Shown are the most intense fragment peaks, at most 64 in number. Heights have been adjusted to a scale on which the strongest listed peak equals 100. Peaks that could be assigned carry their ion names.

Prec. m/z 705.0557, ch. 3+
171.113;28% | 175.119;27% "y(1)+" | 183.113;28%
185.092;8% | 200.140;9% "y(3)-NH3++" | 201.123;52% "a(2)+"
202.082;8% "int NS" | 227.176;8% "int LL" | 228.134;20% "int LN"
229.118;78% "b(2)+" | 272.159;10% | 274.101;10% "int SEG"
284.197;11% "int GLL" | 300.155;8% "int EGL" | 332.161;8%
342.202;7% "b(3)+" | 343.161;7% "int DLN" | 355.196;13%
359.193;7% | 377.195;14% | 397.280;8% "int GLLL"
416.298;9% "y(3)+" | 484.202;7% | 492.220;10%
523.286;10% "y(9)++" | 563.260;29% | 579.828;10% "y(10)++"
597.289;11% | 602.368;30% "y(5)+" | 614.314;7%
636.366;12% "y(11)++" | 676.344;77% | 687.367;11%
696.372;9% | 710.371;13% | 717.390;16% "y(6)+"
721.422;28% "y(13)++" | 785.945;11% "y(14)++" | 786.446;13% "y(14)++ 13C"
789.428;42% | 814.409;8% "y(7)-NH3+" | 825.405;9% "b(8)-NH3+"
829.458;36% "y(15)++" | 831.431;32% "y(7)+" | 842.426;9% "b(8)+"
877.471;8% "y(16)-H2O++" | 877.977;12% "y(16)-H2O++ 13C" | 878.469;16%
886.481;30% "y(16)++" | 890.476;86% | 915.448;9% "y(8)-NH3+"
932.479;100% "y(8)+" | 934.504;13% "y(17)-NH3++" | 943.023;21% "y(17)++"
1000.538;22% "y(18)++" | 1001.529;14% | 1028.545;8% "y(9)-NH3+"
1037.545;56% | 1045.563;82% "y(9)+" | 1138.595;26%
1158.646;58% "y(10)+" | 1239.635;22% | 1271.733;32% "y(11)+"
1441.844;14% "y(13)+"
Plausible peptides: {"LDLNSEGLLLLTNDGELKR": "near certain"}
PTMs: none; Monoisotopic mass: 2112.1426 Da; Intensity explained: 62%; Backbone bonds with an ion: 15 of 18; Taxon: Paracoccus denitrificans; Precursor neutral mass: 2112.145 Da; Order taken from the database: G7-L8, G15-E16, L17-K18
Looks chimeric with: VATTFTIIADMAR (2+), giving b(2)+ 171.11, b(3)+ 272.16, y(3)+ 377.20, y(4)+ 492.22, y(5)+ 563.26, y(6)+ 676.34, y(7)+ 789.43, y(8)+ 890.48, y(9)+ 1037.55, y(10)+ 1138.60, y(11)+ 1239.64

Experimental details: In terms of species, the sample is from Paracoccus denitrificans SD1. Peptides were produced with trypsin as the protease. Mass spectrometer Orbitrap Exploris 480, fragmentation HCD.